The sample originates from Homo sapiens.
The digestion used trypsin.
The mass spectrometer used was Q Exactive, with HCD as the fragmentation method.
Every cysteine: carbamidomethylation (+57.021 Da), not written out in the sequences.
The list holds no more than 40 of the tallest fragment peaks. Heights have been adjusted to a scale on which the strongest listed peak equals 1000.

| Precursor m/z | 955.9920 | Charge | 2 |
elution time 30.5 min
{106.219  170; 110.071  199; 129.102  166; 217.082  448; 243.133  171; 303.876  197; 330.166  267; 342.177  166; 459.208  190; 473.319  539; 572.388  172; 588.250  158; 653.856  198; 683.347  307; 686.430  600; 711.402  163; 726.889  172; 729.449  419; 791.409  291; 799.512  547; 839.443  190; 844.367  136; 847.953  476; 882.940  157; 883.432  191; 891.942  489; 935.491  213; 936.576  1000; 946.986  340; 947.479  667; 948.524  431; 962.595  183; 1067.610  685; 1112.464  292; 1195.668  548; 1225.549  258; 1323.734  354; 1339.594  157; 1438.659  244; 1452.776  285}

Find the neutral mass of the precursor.
1909.969 Da [(m/z − 1.00728) × 2].

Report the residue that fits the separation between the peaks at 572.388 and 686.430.
Here the gap is 114.042, a match for asparagine (N) with its residue mass of 114.043.

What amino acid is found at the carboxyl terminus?
Lysine (K).

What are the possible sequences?
SELEEQQMHLNVGLRK
Estimated confidence: very high, 99%

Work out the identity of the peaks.
473.319,y4
572.388,y5
686.430,y6
799.512,y7
936.576,y8
1067.610,y9
1195.668,y10
1323.734,y11
1452.776,y12
726.889,y12++
791.409,y13++
847.953,y14++
217.082,b2
330.166,b3
459.208,b4
588.250,b5
844.367,b7
1112.464,b9
1225.549,b10
1339.594,b11
1438.659,b12
882.940,b15++
129.102,y1-H2O
653.856,y11-NH3++
839.443,y14-NH3++
946.986,prec-H2O++
947.479,prec-NH3++
243.133,int. EL
110.071,imm(H)

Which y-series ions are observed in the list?
y4, y5, y6, y7, y8, y9, y10, y11, y12, y13 and y14.

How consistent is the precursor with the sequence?
Theoretical m/z 955.9913; mass error +0.8 ppm.

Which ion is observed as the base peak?
The ion at m/z 936.576 is y8, corresponding to the last 8 residues (HLNVGLRK), charge 1+.

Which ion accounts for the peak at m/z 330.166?
mz=330.166; ion=b3; description=the first 3 residues (SEL), charge 1+